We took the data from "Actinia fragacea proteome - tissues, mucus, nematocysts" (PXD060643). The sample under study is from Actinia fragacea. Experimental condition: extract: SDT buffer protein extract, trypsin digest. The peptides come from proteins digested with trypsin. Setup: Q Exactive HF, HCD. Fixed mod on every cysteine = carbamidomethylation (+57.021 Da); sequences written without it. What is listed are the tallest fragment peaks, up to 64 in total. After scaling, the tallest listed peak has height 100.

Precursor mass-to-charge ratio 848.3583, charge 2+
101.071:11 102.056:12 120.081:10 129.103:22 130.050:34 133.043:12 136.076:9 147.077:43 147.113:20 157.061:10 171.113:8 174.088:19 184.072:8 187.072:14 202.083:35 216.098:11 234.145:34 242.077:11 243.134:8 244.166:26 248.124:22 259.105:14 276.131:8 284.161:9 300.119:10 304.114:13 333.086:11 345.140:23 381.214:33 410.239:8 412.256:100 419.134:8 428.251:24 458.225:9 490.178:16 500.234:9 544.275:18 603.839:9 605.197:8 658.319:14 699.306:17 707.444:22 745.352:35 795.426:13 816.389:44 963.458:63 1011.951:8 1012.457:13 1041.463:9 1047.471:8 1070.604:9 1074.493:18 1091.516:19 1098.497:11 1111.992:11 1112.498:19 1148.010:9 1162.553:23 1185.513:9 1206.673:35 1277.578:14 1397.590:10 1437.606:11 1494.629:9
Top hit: NSGCDAQFASNYFSK [99%]
Precursor mass error: +1.5 ppm
Cleavages seen: 13 of 14
Protein match: Melanotransferrin-like (LOC116303713, A0A6P8IS45)
Protein positions: 162-176
Observed mass: 1694.702 Da
Termini: one end was not made by the enzyme
Order taken from the database: N1-S2
Assigned peaks: imm(Q) (101.071) | imm(F) (120.081) | y1-H2O (129.103) | imm(C(cam)) (133.043) | imm(Y) (136.076) | y1 (147.113) | a2 (174.088) | b2-H2O (184.072) | DA internal (187.072) | b2 (202.083) | y2 (234.145) | b3-NH3 (242.077) | b3 (259.105) | GCD internal (333.086) | y3 (381.214) | b4 (419.134) | y4 (544.275) | b6 (605.197) | y5 (658.319) | y6 (745.352) | y7 (816.389) | y8 (963.458) | y9-NH3 (1074.493) | y9 (1091.516) | y10 (1162.553) | y11 (1277.578) | y12 (1437.606) | y13 (1494.629)